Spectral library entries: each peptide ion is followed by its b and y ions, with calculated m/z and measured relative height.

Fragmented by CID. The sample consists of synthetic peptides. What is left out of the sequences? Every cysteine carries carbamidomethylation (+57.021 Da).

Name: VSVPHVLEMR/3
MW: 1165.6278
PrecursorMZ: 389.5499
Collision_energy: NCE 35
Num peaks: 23
175.119 3 y_1
187.108 9 b_2
218.105 1 y_3 2+
260.648 3 b_5 2+
286.176 1 b_3
306.159 5 y_2
310.182 4 b_6 2+
324.181 2 y_5 2+
366.724 3 b_7 2+
383.229 18 b_4
392.710 3 y_6 2+
431.245 1 b_8 2+
435.202 4 y_3
441.237 38 y_7 2+
496.765 1 b_9 2+
520.288 3 b_5
534.287 100 y_9 2+
548.286 36 y_4
619.356 1 b_6
647.354 2 y_5
784.413 1 y_6
861.483 1 b_8
881.466 1 y_7

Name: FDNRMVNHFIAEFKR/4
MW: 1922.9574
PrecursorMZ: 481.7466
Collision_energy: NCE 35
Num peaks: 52
152.111 1 y_2 2+
175.119 13 y_1
225.645 100 y_3 2+
255.154 1 y_6 3+
263.103 9 b_2
267.127 1 b_4 2+
290.166 1 y_4 2+
303.214 19 y_2
304.176 4 y_7 3+
325.685 5 y_5 2+
332.647 2 b_5 2+
349.863 17 y_8 3+
382.181 20 b_6 2+
382.227 20 y_6 2+
387.847 14 b_9 3+
387.877 14 y_9 3+
420.900 3 y_10 3+
425.541 6 b_10 3+
439.203 5 b_7 2+
449.221 2 b_11 3+
450.282 22 y_3
455.761 41 y_7 2+
492.235 1 b_12 3+
507.732 35 b_8 2+
516.614 3 y_12 3+
524.290 19 y_8 2+
533.247 4 b_4
541.258 1 b_13 3+
554.628 88 y_13 3+
579.325 13 y_4
581.267 37 b_9 2+
581.312 37 y_9 2+
583.956 2 b_14 3+
592.970 54 y_14 3+
630.846 6 y_10 2+
637.809 24 b_10 2+
650.362 27 y_5
664.287 13 b_5
673.327 31 b_11 2+
696.366 2 y_11 2+
737.848 88 b_12 2+
763.356 19 b_6
763.446 19 y_6
774.417 1 y_12 2+
811.383 1 b_13 2+
831.438 1 y_13 2+
875.430 1 b_14 2+
877.398 9 b_7
910.515 5 y_7
1014.457 1 b_8
1161.526 1 b_9
1161.616 1 y_9

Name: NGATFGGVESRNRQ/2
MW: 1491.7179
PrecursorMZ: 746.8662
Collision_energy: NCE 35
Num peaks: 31
243.109 4 b_3
303.178 2 y_2
344.156 3 b_4
417.220 8 y_3
473.247 5 y_8 2+
491.225 1 b_5
501.757 7 y_9 2+
538.760 1 b_11 2+
548.246 1 b_6
573.322 5 y_4
575.292 10 y_10 2+
595.781 2 b_12 2+
605.268 3 b_7
625.815 8 y_11 2+
660.354 43 y_5
661.334 17 y_12 2+
673.832 100 b_13 2+
689.845 15 y_13 2+
704.336 8 b_8
789.396 2 y_6
833.379 6 b_9
888.465 1 y_7
920.411 2 b_10
945.486 1 y_8
1002.508 3 y_9
1076.512 6 b_11
1149.576 2 y_10
1190.555 5 b_12
1250.624 3 y_11
1346.656 4 b_13
1378.682 1 y_13

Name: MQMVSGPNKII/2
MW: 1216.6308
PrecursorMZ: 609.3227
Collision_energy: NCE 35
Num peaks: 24
245.186 4 y_2
260.106 10 b_2
321.203 1 y_6 2+
373.281 3 y_3
391.147 10 b_3
414.253 1 y_8 2+
479.773 2 y_9 2+
487.233 15 b_9 2+
487.324 15 y_4
490.215 16 b_4
543.775 100 b_10 2+
543.802 100 y_10 2+
577.247 38 b_5
584.377 5 y_5
634.269 2 b_6
641.398 6 y_6
728.430 15 y_7
731.321 2 b_7
827.499 12 y_8
845.364 3 b_8
958.539 15 y_9
973.459 20 b_9
1086.543 9 b_10
1086.598 9 y_10

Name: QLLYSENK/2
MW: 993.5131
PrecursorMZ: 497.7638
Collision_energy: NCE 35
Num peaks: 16
147.113 1 y_1
242.150 8 b_2
261.156 8 y_2
320.650 1 y_5 2+
355.234 7 b_3
377.193 17 y_6 2+
390.198 9 y_3
433.735 1 y_7 2+
477.230 100 y_4
518.297 1 b_4
605.329 1 b_5
640.294 50 y_5
734.372 2 b_6
753.378 28 y_6
848.415 2 b_7
866.462 1 y_7

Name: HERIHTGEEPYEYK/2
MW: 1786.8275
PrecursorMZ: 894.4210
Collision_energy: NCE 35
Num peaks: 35
267.109 2 b_2
310.176 14 y_2
423.210 9 b_3
439.219 6 y_3
479.214 1 y_7 2+
480.736 2 b_8 2+
536.294 12 b_4
545.257 5 b_9 2+
558.248 9 y_9 2+
593.784 5 b_10 2+
602.282 4 y_4
673.353 25 b_5
675.315 10 b_11 2+
683.320 3 y_11 2+
699.335 75 y_5
739.837 100 b_12 2+
761.370 20 y_12 2+
774.401 6 b_6
821.368 87 b_13 2+
825.892 14 y_13 2+
828.377 14 y_6
831.422 22 b_7
957.420 2 y_7
960.465 41 b_8
1014.441 12 y_8
1089.507 100 b_9
1115.489 19 y_9
1186.560 3 b_10
1252.548 10 y_10
1349.623 15 b_11
1365.632 6 y_11
1478.666 31 b_12
1521.733 4 y_12
1641.729 1 b_13
1650.776 1 y_13

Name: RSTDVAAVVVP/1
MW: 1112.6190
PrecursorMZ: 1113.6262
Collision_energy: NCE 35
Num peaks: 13
345.188 1 b_3
413.276 1 y_4
460.215 41 b_4
555.350 1 y_6
559.283 3 b_5
630.321 4 b_6
654.419 1 y_7
701.358 8 b_7
769.445 1 y_8
800.426 13 b_8
899.495 39 b_9
957.525 1 y_10
998.563 100 b_10

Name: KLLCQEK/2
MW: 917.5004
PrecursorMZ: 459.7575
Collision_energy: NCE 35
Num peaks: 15
147.113 38 y_1
242.186 9 b_2
258.154 3 b_4 2+
276.155 3 y_2
322.183 1 b_5 2+
339.168 1 y_5 2+
355.270 2 b_3
386.705 2 b_6 2+
404.214 6 y_3
515.301 11 b_4
564.245 2 y_4
643.360 6 b_5
677.329 3 y_5
772.402 100 b_6
790.413 11 y_6

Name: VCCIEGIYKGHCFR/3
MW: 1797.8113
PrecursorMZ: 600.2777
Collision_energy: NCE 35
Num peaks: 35
175.119 1 y_1
241.613 1 y_3 2+
260.106 7 b_2
310.142 1 y_4 2+
322.187 1 y_2
338.653 1 y_5 2+
402.700 1 y_6 2+
420.137 2 b_3
482.218 1 y_3
484.232 3 y_7 2+
533.221 1 b_4
540.774 1 y_8 2+
562.267 1 b_9 2+
569.285 11 y_9 2+
590.778 9 b_10 2+
619.277 1 y_4
633.806 6 y_10 2+
659.308 1 b_11 2+
662.264 1 b_5
676.298 4 y_5
690.348 15 y_11 2+
719.285 1 b_6
739.323 1 b_12 2+
770.363 100 y_12 2+
804.393 1 y_6
812.857 1 b_13 2+
832.369 1 b_7
850.379 20 y_13 2+
967.457 1 y_7
995.432 1 b_8
1080.541 1 y_8
1123.527 1 b_9
1137.562 1 y_9
1180.549 1 b_10
1266.605 1 y_10

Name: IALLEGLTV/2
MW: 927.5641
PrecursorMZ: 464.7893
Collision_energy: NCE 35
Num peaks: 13
185.128 6 b_2
219.134 38 y_2
298.213 12 b_3
332.218 17 y_3
389.239 69 y_4
411.297 28 b_4
518.282 35 y_5
540.339 100 b_5
597.361 7 b_6
631.366 18 y_6
710.445 50 b_7
744.450 1 y_7
811.492 72 b_8